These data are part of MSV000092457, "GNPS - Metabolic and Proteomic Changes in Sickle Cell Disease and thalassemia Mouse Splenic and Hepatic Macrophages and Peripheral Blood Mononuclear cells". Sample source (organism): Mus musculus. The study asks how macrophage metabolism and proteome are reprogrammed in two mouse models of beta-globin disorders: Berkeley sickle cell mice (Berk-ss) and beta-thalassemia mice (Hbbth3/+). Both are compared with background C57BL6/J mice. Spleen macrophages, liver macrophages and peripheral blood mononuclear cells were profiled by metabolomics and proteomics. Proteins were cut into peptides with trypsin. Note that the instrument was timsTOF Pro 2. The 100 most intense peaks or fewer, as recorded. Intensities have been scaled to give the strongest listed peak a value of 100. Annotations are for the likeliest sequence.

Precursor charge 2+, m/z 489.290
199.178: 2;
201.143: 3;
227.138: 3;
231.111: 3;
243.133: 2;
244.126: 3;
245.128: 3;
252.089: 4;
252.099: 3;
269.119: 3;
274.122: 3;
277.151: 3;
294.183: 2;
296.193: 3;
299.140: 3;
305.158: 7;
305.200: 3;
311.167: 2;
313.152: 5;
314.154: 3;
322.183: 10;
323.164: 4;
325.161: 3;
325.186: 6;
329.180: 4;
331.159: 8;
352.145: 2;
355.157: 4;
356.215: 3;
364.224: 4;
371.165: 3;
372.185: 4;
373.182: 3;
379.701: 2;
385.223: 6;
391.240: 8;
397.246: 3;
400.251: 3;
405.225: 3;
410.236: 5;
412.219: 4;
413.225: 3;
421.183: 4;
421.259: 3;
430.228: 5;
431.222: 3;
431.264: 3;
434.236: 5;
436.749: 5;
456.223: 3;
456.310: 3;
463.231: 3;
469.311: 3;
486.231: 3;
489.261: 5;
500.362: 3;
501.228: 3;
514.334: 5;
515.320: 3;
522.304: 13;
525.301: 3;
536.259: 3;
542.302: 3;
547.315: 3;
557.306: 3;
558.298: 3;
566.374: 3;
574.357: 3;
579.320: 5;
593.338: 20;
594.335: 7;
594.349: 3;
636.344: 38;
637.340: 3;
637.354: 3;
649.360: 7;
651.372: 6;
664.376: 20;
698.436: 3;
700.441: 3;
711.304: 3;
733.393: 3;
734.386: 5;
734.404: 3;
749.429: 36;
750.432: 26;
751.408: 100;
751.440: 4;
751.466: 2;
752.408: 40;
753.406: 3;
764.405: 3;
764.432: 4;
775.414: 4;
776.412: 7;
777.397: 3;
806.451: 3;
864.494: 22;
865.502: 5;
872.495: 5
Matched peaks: 322.183 [y2 +FR], 421.259 [y3 +V], 522.304 [y4 +T], 593.338 [y5 +A], 664.376 [y6 +A], 751.408 [y7 +S], 864.494 [y8 +L], 305.158 [y2-NH3], 733.393 [y7-H2O], 734.386 [y7-NH3], 296.193 [b3-H2O], 199.178 [a2], 331.159 [internal-SAAT], 752.408 [y7 iso1], 753.406 [y7 iso2], 865.502 [y8 iso1]
Top candidate: LLSAATVFR (prob. 99%)
PTMs: none | Explained intensity: 40% | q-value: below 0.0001 | Neutral mass: 976.565 Da | Order taken from the database: F8-R9